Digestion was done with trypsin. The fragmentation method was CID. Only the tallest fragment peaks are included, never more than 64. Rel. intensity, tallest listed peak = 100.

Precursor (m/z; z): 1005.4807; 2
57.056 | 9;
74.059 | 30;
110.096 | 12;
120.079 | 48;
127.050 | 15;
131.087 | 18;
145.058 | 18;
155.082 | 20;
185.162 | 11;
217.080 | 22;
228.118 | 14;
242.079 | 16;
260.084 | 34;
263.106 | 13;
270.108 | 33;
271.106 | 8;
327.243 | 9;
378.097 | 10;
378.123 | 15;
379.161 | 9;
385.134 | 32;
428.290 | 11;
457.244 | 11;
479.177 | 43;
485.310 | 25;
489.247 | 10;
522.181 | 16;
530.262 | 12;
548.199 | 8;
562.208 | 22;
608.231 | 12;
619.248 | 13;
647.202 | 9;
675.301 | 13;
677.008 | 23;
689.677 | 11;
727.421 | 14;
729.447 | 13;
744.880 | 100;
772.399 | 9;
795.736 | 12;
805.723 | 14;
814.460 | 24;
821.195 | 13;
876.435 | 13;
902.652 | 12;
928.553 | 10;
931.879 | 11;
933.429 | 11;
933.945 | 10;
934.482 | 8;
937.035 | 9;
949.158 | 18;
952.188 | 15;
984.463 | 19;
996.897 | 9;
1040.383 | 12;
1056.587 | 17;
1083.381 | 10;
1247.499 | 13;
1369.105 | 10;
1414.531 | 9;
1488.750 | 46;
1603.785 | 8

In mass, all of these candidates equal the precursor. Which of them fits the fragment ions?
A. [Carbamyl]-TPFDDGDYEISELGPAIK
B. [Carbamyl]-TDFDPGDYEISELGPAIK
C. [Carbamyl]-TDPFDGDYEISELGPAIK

Select B ([Carbamyl]-TDFDPGDYEISELGPAIK). b and y ions with a match: 9 for A, 14 for B and 10 for C.

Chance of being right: 0.85
Marked peaks: imm T 74.059; imm F 120.079; b1+ 145.058; b2-H2O+ 242.079; b2+ 260.084; int. DPG 270.108; a3+ 379.161; int. DPGD 385.134; y4+ 428.290; y5+ 485.310; b4+ 522.181; int. PGDYE 562.208; b5+ 619.248; y7+ 727.421; y14++ 744.880; y8+ 814.460; y17++ 933.429; y10+ 1056.587; b9+ 1083.381; y14+ 1488.750; y15+ 1603.785